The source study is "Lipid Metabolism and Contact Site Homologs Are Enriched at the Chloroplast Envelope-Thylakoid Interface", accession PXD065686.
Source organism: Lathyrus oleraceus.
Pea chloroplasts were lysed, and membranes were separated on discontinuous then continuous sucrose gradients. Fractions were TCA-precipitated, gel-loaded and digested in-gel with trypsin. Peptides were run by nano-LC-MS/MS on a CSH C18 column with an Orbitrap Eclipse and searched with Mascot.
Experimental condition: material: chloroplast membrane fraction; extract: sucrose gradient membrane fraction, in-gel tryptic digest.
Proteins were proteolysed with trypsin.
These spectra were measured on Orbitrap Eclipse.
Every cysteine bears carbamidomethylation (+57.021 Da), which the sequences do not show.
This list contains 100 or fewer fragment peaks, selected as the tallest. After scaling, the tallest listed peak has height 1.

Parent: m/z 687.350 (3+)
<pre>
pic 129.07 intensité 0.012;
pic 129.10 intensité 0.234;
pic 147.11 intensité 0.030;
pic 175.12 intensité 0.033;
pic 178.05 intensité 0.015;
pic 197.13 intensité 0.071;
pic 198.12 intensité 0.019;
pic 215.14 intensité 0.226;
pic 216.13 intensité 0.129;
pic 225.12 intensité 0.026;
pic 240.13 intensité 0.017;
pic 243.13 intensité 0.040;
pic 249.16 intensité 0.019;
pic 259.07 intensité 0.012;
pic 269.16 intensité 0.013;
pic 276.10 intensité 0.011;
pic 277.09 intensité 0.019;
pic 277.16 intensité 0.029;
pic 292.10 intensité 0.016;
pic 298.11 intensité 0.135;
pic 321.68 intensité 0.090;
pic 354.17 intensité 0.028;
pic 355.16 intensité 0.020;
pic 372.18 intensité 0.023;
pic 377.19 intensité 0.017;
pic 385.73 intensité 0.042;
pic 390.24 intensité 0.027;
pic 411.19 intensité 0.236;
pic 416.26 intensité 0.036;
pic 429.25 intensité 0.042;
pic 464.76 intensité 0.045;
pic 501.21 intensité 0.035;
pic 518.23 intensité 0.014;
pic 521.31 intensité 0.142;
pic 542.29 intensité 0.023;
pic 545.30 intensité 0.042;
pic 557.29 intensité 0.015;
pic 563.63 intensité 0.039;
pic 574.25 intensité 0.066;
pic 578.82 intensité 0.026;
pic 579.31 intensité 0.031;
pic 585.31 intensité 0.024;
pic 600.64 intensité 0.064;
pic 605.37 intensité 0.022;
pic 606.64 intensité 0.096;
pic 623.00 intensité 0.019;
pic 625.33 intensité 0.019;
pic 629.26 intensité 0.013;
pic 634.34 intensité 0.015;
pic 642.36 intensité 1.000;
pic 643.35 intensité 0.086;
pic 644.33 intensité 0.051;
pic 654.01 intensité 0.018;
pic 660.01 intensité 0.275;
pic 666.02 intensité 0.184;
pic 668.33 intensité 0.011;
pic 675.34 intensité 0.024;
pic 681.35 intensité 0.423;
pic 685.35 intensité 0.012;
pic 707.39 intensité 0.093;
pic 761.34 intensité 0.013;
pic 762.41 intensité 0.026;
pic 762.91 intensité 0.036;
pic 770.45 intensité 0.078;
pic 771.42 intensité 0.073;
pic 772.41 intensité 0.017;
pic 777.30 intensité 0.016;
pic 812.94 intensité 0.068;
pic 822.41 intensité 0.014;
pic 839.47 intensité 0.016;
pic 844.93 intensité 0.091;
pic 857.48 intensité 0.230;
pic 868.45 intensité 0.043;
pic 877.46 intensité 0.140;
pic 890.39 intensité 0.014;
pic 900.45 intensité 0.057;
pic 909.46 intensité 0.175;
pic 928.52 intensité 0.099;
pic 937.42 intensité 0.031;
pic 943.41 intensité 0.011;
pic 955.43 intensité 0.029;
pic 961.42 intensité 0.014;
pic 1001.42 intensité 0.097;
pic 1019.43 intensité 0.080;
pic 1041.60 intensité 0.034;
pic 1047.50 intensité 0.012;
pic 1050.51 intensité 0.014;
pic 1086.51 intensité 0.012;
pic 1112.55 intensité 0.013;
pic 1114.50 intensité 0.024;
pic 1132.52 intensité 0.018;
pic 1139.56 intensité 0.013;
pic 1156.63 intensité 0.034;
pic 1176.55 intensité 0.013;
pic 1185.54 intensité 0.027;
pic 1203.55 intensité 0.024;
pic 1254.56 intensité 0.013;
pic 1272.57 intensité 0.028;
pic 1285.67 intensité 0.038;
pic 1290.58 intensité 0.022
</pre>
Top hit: EIEM(ox)QKEDLASKPEQIR
Posterior probability: 99%
Other possibilities: none
Elemental formula: C86H146N24O32S | Calculated monoisotopic mass: 2059.0256 Da | From protein: Elongation factor Ts, mitochondrial (EFTS, A0A9D4YQ80) | Location: 720-736 | Neutral mass: 2059.028 Da
Peak labels: 175.12: y_1, 198.12: internal SK-H2O, 215.14: a_2, 216.13: internal SK, 225.12: b_2-H2O, 243.13: b_2, 259.07: internal EM(ox)-H2O, 276.10: internal M(ox)Q, 277.09: internal EM(ox), 321.68: y_5(2+), 354.17: b_3-H2O, 355.16: internal PEQ, 372.18: b_3, 385.73: y_6(2+), 416.26: y_3, 429.25: y_7(2+), 464.76: y_8(2+), 518.23: internal IEM(ox)Q, 521.31: y_9(2+), 545.30: y_4, 563.63: y_14(3+), 578.82: y_10(2+), 606.64: y_15(3+), 625.33: y_5-NH3, 629.26: b_5-H2O, 634.34: y_11-H2O(2+), 642.36: y_5, 644.33: y_16(3+), 666.02: precursor-CH4SO(3+), 681.35: precursor-H2O(3+), 707.39: y_12(2+), 762.41: y_13-H2O(2+), 762.91: y_13-NH3(2+), 770.45: y_6, 771.42: y_13(2+), 812.94: y_14-CH4SO(2+), 839.47: y_7-H2O, 844.93: y_14(2+), 857.48: y_7, 877.46: y_15-CH4SO(2+), 900.45: y_15-H2O(2+), 909.46: y_15(2+), 928.52: y_8, 955.43: b_8-CH4SO, 1001.42: b_8-H2O, 1019.43: b_8, 1041.60: y_9, 1114.50: b_9-H2O, 1132.52: b_9, 1139.56: b_10-CH4SO, 1156.63: y_10, 1185.54: b_10-H2O, 1203.55: b_10, 1272.57: b_11-H2O, 1285.67: y_11, 1290.58: b_11